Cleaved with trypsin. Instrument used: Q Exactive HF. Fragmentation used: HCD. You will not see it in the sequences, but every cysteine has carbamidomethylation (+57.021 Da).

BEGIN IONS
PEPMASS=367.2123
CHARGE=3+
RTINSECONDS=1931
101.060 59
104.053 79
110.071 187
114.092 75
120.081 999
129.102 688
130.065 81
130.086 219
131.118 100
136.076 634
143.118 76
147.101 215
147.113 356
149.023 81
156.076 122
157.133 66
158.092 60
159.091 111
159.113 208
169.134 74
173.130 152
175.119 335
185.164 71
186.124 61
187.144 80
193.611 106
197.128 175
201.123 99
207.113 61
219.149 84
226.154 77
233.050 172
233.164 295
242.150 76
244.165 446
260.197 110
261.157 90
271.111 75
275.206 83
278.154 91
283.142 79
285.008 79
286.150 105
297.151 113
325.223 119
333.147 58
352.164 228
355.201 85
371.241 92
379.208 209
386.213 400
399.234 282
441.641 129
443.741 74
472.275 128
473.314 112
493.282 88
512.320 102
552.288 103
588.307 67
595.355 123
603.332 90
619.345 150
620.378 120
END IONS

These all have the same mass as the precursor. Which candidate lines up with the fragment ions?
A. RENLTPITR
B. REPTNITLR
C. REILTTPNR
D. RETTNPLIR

Select C (REILTTPNR).

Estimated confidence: 99%
Peak labels: {"y(1)-NH3": 158.092, "y(1)": 175.119, "y(3)++": 193.611, "b(2)": 286.150, "a(3)": 371.241, "y(3)": 386.213, "b(3)": 399.234, "b(4)": 512.320, "y(5)": 588.307, "b(5)-H2O": 595.355}